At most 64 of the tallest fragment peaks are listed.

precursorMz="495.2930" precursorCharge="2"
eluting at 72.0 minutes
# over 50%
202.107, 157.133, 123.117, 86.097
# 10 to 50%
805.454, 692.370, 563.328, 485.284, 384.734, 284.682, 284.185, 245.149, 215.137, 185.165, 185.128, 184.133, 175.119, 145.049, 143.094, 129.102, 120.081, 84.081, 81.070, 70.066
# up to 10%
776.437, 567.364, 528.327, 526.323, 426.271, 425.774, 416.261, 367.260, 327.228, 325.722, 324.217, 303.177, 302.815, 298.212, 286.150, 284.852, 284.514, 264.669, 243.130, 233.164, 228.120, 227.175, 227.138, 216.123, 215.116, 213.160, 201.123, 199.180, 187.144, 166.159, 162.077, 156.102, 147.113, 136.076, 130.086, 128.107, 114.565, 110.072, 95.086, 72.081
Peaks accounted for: 175.119 is y1 +R, 303.177 is y2 +Q, 416.261 is y3 +L, 563.328 is y4 +F, 692.370 is y5 +E, 805.454 is y6 +L, 185.128 is b2 +AL, 298.212 is b3 +L, 286.150 is y2-NH3, 157.133 is a2, 86.097 is L/I immonium, 120.081 is F immonium
Sequence: ALLEFLQR (confident, 99%)
Mods: none; Precursor error: +0.9 ppm; Protein: Rho GTPase-activating protein 18 (Arhgap18, Q8K0Q5); Protein positions: 456-463; Observed mass: 988.571 Da

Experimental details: The biological material was derived from Mus musculus. Sample details: strain: C57BL/6; material: jejunum enterocytes. Digestion: trypsin. Ions fragmented via HCD.